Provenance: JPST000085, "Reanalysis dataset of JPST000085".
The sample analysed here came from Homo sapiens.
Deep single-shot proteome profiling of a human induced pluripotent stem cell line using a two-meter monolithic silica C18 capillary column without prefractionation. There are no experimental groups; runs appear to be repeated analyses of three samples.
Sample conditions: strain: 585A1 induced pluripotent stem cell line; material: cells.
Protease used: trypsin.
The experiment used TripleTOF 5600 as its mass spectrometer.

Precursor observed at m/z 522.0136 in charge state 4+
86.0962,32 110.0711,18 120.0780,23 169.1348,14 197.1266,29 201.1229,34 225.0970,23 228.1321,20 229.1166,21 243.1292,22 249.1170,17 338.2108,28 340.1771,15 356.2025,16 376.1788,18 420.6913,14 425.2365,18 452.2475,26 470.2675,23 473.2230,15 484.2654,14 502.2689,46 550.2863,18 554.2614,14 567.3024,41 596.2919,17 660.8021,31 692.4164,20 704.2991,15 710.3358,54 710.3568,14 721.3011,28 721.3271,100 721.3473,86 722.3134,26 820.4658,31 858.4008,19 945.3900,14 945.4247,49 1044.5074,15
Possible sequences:
1. ELLNPVVEFVSHPSTTC[+57.0215]R	99%
Mass error: -5.2 ppm; Share of listed intensity explained: 54%; Bond coverage: 10 of 17; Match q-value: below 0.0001; Species: Homo sapiens; Order not fixed by the main ion series: E1-L2, L3-N4, P13-R18
Fragment assignments:
86.0962,32(imm L/I) 110.0711,18(imm H) 120.0780,23(imm F) 169.1348,14(?) 197.1266,29(?) 201.1229,34(?) 225.0970,23(internal SH) 228.1321,20(?) 229.1166,21(?) 243.1292,22(b2) 249.1170,17(?) 338.2108,28(b3-H2O) 340.1771,15(?) 356.2025,16(?) 376.1788,18(?) 420.6913,14(y7-H2O^2) 425.2365,18(?) 452.2475,26(b4-H2O) 470.2675,23(b4) 473.2230,15(y8^2) 484.2654,14(?) 502.2689,46(?) 550.2863,18(b5-NH3) 554.2614,14(?) 567.3024,41(b5) 596.2919,17(y10^2) 660.8021,31(y11^2) 692.4164,20(?) 704.2991,15(y6-NH3) 710.3358,54(y12^2) 710.3568,14(?) 721.3011,28(?) 721.3271,100(y6) 721.3473,86(?) 722.3134,26(?) 820.4658,31(?) 858.4008,19(y7) 945.3900,14(?) 945.4247,49(y8) 1044.5074,15(y9)